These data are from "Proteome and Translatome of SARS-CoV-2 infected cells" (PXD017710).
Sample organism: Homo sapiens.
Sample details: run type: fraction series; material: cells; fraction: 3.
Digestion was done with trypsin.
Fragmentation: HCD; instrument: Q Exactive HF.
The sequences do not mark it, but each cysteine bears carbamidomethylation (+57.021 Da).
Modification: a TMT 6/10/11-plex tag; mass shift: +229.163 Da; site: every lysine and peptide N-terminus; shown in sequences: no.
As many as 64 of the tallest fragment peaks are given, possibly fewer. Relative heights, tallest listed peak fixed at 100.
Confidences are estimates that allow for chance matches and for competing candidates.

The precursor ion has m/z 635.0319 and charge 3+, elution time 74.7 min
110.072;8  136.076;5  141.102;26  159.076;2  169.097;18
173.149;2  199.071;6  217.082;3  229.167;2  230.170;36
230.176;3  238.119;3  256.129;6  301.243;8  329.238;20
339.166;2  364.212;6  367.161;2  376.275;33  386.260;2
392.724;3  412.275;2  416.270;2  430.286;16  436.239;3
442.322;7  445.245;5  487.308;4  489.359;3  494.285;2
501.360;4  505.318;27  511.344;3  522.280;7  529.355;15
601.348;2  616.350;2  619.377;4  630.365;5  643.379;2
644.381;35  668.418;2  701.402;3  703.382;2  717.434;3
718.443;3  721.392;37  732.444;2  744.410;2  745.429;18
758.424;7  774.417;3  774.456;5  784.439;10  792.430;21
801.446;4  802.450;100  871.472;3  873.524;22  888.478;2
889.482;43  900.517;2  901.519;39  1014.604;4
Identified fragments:
y_1 +K 376.275
y_2 +E 505.318
y_4 +SE 721.392
y_5 +A 792.430
y_6 +P 889.482
y_6++ 445.245
b_1 +V 329.238
b_2 +T 430.286
b_3 +V 529.355
b_4 +D 644.381
b_5 +T 745.429
b_6 +G 802.450
b_7 +V 901.519
b_8 +I 1014.604
y_2-H2O 487.308
y_3-H2O 616.350
y_4-H2O 703.382
y_5-H2O 774.417
y_6-H2O 871.472
y_6-H2O++ 436.239
b_2-H2O 412.275
b_3-H2O 511.344
b_6-H2O 784.439
a_1 301.243
a_3 501.360
a_5 717.434
a_6 774.456
a_7 873.524
int PA-CO 141.102
int TG 159.076
int PA 169.097
int DT-H2O 199.071
int DT 217.082
int PAS-H2O 238.119
int PAS 256.129
tag ion 230.170
Putative IDs: {"VTVDTGVIPASEEK": "secure"}
Molecular formula: C78[13C]8H145N17[15N]2O28
Explained intensity: 86%
Protein match: Eukaryotic translation initiation factor 5B (EIF5B, O60841)